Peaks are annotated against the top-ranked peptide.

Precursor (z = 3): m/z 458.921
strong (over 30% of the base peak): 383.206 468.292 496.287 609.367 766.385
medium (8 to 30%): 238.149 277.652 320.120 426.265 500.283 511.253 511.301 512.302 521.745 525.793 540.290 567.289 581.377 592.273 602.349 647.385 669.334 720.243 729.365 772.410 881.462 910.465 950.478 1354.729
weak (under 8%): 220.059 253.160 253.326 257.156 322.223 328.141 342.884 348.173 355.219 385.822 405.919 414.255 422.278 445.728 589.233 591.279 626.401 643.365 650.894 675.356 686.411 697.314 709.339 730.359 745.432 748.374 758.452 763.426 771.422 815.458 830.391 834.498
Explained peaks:
540.290	y4
669.334	y5 +E
766.385	y6 +P
383.206	b3 +RPE
496.287	b4 +L
609.367	b5 +I
950.478	b8 +PED
748.374	y6-H2O
468.292	a4
581.377	a5
592.273	int. PEDLH
Candidate: RPELIPEDLHR (confident)
Mods: none; Molecular formula: C60H99N19O18; Explained intensity: 50%; Bond coverage: 6 of 10; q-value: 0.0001; Measured neutral mass: 1373.741 Da; Stretches of unproven order: R1-E3, L9-R11

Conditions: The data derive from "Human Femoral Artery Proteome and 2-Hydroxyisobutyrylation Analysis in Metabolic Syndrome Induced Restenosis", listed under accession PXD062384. Source species: Homo sapiens. Digestion: trypsin. Instrument used: timsTOF Pro. The peak lists were processed by MaxQuant, which moves fragments of known charge to their 1+ m/z.